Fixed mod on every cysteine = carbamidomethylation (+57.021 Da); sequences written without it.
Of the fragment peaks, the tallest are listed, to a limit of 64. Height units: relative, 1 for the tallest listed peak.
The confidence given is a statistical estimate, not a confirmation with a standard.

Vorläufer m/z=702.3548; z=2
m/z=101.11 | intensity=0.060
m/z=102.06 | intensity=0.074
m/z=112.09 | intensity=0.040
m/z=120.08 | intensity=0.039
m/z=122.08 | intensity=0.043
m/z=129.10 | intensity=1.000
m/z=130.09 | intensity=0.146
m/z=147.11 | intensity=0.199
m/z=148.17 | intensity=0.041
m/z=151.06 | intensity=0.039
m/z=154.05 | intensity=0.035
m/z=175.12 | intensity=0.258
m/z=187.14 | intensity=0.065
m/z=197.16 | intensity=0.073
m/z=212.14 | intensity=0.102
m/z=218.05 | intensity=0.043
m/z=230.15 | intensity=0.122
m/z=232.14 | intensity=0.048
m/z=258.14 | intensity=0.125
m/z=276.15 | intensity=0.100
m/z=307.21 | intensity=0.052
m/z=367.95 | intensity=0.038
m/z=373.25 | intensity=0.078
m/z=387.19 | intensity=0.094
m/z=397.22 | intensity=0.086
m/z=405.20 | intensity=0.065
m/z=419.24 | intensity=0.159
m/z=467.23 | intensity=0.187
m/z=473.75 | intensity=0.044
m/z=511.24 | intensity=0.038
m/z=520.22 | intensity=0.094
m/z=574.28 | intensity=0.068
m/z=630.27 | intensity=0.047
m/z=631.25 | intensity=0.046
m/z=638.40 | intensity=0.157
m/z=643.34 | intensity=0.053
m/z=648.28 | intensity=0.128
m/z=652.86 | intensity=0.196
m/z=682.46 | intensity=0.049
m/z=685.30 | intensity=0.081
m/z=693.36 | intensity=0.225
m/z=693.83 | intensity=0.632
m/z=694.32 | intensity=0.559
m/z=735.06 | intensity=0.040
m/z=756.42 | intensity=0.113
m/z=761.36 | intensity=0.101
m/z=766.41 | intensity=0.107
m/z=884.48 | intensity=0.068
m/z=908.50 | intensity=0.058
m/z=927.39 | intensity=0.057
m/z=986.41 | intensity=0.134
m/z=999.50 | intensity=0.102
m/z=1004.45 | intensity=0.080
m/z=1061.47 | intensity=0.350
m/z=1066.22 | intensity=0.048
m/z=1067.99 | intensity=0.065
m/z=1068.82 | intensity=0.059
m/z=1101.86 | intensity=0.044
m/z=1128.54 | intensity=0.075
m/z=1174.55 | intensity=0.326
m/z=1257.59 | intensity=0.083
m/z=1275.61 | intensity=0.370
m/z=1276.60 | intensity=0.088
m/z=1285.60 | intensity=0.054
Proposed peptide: KTIGNEIQDEEK [99%]
Mods: none | Chemical formula: C58H98N16O24 | Theoretical neutral mass: 1402.6940 Da | Precursor mass error: +0.8 ppm | Backbone bonds with an ion: 10 of 11 | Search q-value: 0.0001 | Protein: Mitochondrial import receptor subunit TOM5 homolog (Mp_4g12900, A0AAF6B9C0) | Position in protein: 13-24 | Protein's organism: Marchantia polymorpha | Measured neutral mass: 1402.695 Da | Order taken from the database: N5-E6
Peak identities: 147.11 (y1) | 276.15 (y2) | 405.20 (y3) | 520.22 (y4) | 648.28 (y5) | 761.36 (y6) | 1004.45 (y8) | 1061.47 (y9) | 1174.55 (y10) | 1275.61 (y11) | 230.15 (b2) | 643.34 (b6) | 756.42 (b7) | 884.48 (b8) | 999.50 (b9) | 1128.54 (b10) | 1257.59 (b11) | 129.10 (y1-H2O) | 130.09 (y1-NH3) | 258.14 (y2-H2O) | 387.19 (y3-H2O) | 630.27 (y5-H2O) | 631.25 (y5-NH3) | 212.14 (b2-H2O) | 101.11 (a1) | 693.36 (precursor-H2O++) | 693.83 (precursor-NH3++) | 102.06 (imm(E))

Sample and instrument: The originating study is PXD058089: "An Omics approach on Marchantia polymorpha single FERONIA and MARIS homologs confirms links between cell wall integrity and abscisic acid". The material is from Marchantia polymorpha. Conditions of this sample: run type: fraction series; material: thallus with rhizoids; pooled conditions: Tak-1, Tak-2, Mpfer-1, Mpmri-1; extract: strong cation exchange fractionation; fraction: SCX fraction 6. Enzyme: trypsin. The measurements used Q Exactive Plus as the mass spectrometer and HCD for fragmentation.